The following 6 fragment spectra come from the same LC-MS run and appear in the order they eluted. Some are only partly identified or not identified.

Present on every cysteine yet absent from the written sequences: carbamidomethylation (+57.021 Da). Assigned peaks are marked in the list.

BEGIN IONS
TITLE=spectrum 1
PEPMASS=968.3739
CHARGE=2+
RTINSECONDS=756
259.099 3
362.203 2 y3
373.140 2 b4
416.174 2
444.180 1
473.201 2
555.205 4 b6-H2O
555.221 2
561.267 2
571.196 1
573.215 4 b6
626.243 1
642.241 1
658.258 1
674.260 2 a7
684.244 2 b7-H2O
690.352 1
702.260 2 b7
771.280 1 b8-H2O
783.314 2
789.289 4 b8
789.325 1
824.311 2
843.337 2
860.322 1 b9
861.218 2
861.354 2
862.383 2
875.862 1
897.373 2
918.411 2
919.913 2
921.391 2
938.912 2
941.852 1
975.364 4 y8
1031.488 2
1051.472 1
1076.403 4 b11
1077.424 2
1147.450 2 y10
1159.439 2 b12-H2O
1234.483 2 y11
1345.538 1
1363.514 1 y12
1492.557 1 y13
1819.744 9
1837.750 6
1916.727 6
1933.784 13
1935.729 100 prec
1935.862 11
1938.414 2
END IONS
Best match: EGGEAEESATDTTS(ph)ETNK, probability 0.40; EGGEAEESATDT(ph)TSETNK, probability 0.25; EGGEAEESATDTT(ph)SETNK, probability 0.25

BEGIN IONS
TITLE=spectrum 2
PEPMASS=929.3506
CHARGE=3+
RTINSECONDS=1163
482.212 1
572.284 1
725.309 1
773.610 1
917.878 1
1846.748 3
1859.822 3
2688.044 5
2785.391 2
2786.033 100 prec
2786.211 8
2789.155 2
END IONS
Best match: SSDVHSSGSSDAHMDASGPSDS(ph)DMPSR, probability 0.10; SSDVHSSGSSDAHMDASGPSDSDMPS(ph)R, probability 0.10; SSDVHSSGSSDAHMDASGPS(ph)DSDMPSR, probability 0.10; SSDVHSSGSSDAHMDAS(ph)GPSDSDMPSR, probability 0.05

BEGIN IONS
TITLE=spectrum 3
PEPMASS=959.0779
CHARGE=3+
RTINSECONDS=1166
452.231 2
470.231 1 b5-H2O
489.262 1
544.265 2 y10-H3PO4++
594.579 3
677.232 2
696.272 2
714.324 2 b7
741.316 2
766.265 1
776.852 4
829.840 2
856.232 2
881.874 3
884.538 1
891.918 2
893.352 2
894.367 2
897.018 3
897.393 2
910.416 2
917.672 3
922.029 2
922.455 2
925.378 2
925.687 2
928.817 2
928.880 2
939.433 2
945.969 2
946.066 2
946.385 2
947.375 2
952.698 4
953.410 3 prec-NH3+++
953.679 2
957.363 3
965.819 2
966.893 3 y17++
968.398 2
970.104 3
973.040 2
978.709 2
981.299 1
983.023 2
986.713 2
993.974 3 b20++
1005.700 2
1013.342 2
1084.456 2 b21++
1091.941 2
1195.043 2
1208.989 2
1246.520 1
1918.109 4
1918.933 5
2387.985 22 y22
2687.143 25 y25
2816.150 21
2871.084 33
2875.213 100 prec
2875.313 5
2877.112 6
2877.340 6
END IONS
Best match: TSPTTPEASATNSPCTSKPAT(ph)PAPS(ph)EK, probability 0.50; TSPTTPEASATNS(ph)PCTSKPAT(ph)PAPSEK, probability 0.10; TSPTTPEASATNS(ph)PCTSKPATPAPS(ph)EK, probability 0.05

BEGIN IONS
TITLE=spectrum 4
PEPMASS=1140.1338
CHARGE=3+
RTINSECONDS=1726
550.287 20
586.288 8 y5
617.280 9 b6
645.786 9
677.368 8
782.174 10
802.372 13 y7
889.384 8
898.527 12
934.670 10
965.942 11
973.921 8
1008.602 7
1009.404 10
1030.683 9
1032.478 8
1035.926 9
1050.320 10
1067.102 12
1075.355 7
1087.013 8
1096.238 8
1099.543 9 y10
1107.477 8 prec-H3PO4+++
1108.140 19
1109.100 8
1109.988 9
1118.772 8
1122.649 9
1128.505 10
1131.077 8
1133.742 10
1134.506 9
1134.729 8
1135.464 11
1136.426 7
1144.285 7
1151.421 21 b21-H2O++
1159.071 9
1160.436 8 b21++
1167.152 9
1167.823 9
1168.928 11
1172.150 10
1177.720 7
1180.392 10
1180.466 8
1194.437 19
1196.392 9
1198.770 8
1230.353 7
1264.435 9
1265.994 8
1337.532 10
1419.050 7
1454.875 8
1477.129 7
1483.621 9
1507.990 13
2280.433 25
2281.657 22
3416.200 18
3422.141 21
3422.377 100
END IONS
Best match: ESESALMEDRDESEVSDEGGS(ph)PISSEGQEPR, probability 0.35; ESESALMEDRDES(ph)EVSDEGGSPISSEGQEPR, probability 0.10; ESESALMEDRDESEVS(ph)DEGGSPISSEGQEPR, probability 0.10

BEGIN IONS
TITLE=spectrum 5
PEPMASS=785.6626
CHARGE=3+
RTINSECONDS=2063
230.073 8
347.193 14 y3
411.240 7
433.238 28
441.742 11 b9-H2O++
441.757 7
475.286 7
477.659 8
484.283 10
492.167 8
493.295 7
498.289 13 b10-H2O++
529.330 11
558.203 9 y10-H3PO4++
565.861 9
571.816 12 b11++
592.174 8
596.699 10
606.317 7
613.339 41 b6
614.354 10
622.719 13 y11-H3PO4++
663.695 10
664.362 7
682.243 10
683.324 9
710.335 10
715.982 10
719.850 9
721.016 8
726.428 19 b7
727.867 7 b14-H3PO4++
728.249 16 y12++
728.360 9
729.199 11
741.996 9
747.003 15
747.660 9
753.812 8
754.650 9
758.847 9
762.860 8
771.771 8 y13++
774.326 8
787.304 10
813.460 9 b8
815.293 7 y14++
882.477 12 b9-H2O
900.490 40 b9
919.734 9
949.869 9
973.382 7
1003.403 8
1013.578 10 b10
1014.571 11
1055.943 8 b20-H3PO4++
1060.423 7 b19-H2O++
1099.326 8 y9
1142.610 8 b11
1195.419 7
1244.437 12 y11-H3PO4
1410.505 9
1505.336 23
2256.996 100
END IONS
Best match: RASQGLLSSIENS(ph)ES(ph)DSSEAK, probability 0.35; RASQGLLSSIENS(ph)ESDSS(ph)EAK, probability 0.20; RASQGLLSSIENS(ph)ESDS(ph)SEAK, probability 0.20; RASQGLLSSIENSES(ph)DSS(ph)EAK, probability 0.10

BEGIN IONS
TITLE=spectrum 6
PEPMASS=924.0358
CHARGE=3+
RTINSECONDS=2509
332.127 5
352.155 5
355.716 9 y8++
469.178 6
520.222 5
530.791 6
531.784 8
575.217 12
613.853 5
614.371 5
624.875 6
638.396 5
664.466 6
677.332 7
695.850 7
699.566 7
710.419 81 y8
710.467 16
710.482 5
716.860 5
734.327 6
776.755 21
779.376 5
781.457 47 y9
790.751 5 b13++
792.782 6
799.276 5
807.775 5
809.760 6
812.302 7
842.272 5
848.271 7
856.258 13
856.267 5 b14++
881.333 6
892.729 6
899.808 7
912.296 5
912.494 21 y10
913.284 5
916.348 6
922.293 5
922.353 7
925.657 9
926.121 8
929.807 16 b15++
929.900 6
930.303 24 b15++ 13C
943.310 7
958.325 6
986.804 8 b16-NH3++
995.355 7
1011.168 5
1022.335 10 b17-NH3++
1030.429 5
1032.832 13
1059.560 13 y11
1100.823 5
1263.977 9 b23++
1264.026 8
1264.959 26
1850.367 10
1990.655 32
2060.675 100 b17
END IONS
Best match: EDDSKDNDSESDY(ph)MFMAPGAGAIPK, probability 0.80; EDDS(ph)KDNDSESDYMFMAPGAGAIPK, probability 0.05

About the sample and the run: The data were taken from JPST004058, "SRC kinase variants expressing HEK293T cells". Sample: Homo sapiens. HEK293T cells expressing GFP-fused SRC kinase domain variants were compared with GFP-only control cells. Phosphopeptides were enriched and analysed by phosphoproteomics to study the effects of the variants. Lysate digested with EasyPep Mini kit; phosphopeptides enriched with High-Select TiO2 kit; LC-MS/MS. Experimental condition: strain: HEK293T; material: cell lysate; extract: TiO2 phosphopeptide enrichment. Enzyme: trypsin.